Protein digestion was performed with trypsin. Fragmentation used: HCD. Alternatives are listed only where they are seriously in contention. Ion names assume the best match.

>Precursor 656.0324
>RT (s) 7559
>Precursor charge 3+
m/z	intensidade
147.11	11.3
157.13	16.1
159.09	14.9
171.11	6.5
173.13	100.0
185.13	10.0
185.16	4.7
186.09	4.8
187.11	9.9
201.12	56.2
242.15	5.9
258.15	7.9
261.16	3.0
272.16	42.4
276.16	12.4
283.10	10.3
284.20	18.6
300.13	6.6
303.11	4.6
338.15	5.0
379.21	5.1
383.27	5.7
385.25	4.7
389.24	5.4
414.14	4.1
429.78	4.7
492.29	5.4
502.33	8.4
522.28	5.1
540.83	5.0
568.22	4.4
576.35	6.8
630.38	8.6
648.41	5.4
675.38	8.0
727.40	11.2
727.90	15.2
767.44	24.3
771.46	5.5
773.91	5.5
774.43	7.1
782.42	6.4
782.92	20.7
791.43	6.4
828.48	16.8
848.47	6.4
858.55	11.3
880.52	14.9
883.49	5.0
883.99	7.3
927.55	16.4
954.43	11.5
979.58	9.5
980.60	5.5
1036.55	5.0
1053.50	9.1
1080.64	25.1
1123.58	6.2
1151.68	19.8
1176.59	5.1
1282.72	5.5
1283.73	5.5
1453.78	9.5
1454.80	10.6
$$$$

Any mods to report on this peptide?
None.

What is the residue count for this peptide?
Residue count: 18.

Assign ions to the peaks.
y1 +K at 147.11, y2 +E at 276.16, y3 +I at 389.24, y4 +L at 502.33, y5 +Q at 630.38, y6 +H at 767.44, y7 +I at 880.52, y8 +V at 979.58, y9 +T at 1080.64, y9++ at 540.83, y10 +A at 1151.68, y10++ at 576.35, y11 +M at 1282.72, y13 +GN at 1453.78, y13++ at 727.40, y14++ +Q at 791.43, y16++ +AL at 883.49, b2 +SI at 201.12, b3 +A at 272.16, b4 +L at 385.25, y2-H2O at 258.15, y14-H2O++ at 782.42, y14-NH3++ at 782.92, a2 at 173.13, internal-IA-CO at 157.13, internal-IA at 185.13, internal-QG at 186.09, internal-LQ at 242.15, internal-QGN at 300.13, internal-GNM at 303.11, internal-IHQ at 379.21, internal-IHQL at 492.29, y13++ isotope at 727.90, y16++ isotope at 883.99, y11 isotope at 1283.73

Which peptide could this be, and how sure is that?
1) SIALQGNMATVIHQLIEK	0.99
Another precursor seems to contribute: GLLVVGPELLATK, 2+, precursor 655.41. Ions: b2 at 171.11, b3 at 284.20, b4 at 383.27, y7 at 771.46, y8 at 828.48, y9 at 927.55